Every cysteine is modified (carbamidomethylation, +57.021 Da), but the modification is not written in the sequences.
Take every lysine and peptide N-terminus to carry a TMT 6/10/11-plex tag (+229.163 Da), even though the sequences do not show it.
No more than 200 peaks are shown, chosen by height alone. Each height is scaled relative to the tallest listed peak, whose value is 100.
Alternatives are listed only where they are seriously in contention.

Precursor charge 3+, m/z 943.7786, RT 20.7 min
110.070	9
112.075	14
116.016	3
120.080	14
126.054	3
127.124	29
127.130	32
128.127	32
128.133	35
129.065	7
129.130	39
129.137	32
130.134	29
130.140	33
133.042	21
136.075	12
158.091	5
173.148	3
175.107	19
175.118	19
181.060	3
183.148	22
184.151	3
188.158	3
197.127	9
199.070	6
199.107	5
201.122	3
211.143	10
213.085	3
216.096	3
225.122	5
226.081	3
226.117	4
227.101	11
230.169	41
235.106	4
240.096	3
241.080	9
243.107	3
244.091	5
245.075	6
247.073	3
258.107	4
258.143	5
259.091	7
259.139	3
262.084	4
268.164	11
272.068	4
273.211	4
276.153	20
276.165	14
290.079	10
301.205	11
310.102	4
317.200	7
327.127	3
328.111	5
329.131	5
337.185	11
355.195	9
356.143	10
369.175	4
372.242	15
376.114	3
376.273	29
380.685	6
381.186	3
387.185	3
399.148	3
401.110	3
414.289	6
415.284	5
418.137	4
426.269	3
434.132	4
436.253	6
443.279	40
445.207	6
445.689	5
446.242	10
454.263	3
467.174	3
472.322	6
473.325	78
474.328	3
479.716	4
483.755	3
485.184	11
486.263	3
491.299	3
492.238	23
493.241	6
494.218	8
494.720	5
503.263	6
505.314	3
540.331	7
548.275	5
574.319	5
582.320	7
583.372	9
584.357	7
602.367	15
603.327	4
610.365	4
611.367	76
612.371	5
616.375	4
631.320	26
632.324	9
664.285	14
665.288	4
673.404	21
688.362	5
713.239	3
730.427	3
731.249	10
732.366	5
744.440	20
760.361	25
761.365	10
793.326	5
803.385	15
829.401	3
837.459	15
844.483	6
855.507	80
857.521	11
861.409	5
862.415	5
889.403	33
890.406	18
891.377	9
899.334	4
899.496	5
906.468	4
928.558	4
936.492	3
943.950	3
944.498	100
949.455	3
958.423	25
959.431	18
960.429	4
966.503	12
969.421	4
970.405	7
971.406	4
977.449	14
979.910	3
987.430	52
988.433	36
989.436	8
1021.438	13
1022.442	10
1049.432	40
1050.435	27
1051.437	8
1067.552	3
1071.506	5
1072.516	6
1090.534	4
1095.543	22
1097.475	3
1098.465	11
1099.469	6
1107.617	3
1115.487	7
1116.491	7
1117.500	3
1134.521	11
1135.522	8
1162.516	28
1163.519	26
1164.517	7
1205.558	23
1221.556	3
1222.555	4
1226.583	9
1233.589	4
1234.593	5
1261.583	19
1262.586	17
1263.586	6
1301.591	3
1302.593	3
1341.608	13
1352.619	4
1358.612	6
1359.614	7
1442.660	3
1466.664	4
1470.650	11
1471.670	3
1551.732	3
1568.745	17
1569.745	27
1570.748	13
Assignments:
reporter ion: 127.12
reporter ion: 127.13
reporter ion: 128.13
reporter ion: 128.13
reporter ion: 129.13
reporter ion: 129.14
reporter ion: 130.13
reporter ion: 130.14
imm C(cam): 133.04
y1-NH3+: 158.09
y1+: 175.12
whole tag: 230.17
int. LGS: 258.14
y2-NH3+: 259.14
int. PLG: 268.16
y2+: 276.17
b1+: 317.20
int. PLGS: 355.20
int. PEGD: 399.15
y8++: 445.69
b2+: 446.24
int. PLGSV: 454.26
y4+: 492.24
y4+ isotope: 493.24
y9++: 494.22
y9++ isotope: 494.72
b3+: 503.26
int. PLGSVQ: 582.32
a4+: 603.33
b4+: 631.32
b4+ isotope: 632.32
y6+: 664.29
y6+ isotope: 665.29
a5+: 732.37
b5+: 760.36
b5+ isotope: 761.37
y7+: 793.33
a6+: 861.41
a6+ isotope: 862.42
b6+: 889.40
b6+ isotope: 890.41
y9-H2O+: 969.42
y9-NH3+: 970.41
y9-NH3+ isotope: 971.41
y9+: 987.43
y9+ isotope: 988.43
y9+ 2nd isotope: 989.44
a7+: 1021.44
a7+ isotope: 1022.44
b7+: 1049.43
b7+ isotope: 1050.44
b7+ 2nd isotope: 1051.44
y10-H2O+: 1097.48
y10-NH3+: 1098.47
y10-NH3+ isotope: 1099.47
y10+: 1115.49
y10+ isotope: 1116.49
y10+ 2nd isotope: 1117.50
a8+: 1134.52
a8+ isotope: 1135.52
b8+: 1162.52
b8+ isotope: 1163.52
b8+ 2nd isotope: 1164.52
a9+: 1233.59
a9+ isotope: 1234.59
b9+: 1261.58
b9+ isotope: 1262.59
b9+ 2nd isotope: 1263.59
y12+: 1301.59
y12+ isotope: 1302.59
b10-NH3+: 1341.61
y13+: 1358.61
y13+ isotope: 1359.61
y15+: 1568.75
y15+ isotope: 1569.75
y15+ 2nd isotope: 1570.75
Proposed sequence: SEGQEECLVPLGSVQPPEGDSETR
Certainty: confident, 99%
Elemental formula: C114[13C]4H190N31[15N]O46S
Monoisotopic mass: 2828.3337 Da
Precursor mass error: -7.0 ppm
Matched intensity: 47%
Backbone bonds with an ion: 19 of 23
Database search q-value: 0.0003
Precursor neutral mass: 2828.314 Da
Order not shown by the fragments: P10-L11, S13-V14, G19-D20, S21-E22

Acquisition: Protein cleavage by trypsin. Acquired with HCD fragmentation.